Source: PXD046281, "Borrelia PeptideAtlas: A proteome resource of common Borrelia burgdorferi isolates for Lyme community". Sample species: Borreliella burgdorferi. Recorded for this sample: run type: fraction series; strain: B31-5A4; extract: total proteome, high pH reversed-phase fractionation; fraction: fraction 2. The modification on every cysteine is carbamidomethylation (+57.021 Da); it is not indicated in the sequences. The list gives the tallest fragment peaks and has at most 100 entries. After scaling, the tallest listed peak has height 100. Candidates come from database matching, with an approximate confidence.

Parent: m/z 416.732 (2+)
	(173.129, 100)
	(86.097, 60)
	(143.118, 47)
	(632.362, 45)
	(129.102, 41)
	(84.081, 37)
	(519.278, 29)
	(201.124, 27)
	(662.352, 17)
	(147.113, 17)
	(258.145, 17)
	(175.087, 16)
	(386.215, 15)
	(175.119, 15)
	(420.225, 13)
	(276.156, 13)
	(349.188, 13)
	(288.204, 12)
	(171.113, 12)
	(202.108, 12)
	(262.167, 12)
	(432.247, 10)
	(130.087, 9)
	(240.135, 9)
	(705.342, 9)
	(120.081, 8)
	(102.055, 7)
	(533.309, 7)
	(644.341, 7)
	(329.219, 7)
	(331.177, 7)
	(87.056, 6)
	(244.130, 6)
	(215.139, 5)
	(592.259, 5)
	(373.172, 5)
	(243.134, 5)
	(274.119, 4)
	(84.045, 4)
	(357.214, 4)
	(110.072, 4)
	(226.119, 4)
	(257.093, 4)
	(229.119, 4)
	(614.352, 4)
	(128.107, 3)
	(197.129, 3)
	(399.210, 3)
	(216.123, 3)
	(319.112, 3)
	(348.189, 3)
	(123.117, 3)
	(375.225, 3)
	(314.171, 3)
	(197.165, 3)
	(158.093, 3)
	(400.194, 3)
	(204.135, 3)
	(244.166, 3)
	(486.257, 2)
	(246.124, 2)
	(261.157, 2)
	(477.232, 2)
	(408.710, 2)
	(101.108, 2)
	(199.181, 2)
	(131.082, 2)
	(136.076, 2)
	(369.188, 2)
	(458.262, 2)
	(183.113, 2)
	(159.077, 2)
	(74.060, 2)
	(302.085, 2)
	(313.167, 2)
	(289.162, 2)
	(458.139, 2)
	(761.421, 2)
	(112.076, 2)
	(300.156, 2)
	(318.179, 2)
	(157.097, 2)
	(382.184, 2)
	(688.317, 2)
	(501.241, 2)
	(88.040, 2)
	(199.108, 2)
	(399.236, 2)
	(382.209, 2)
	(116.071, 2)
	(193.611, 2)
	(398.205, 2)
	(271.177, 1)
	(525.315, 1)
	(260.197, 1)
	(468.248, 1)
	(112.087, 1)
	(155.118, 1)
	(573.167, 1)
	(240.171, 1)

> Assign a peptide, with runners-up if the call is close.
AVEIAW[Oxidation]K
Probability correct: 99%

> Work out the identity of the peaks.
84.045 (Imm-E-H2O), 84.081 (Imm-K-NH3), 86.097 (Imm-L/I), 101.108 (Imm-K), 102.055 (Imm-E), 129.102 (y1-H2O), 130.087 (y1-NH3), 143.118 (a2), 147.113 (y1), 171.113 (b2), 300.156 (b3), 314.171 (internal EIA), 331.177 (y2-H2O), 349.188 (y2), 420.225 (y3), 533.309 (y4), 644.341 (y5-H2O), 662.352 (y5), 761.421 (y6)

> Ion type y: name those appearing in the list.
y1, y2, y3, y4, y5 and y6.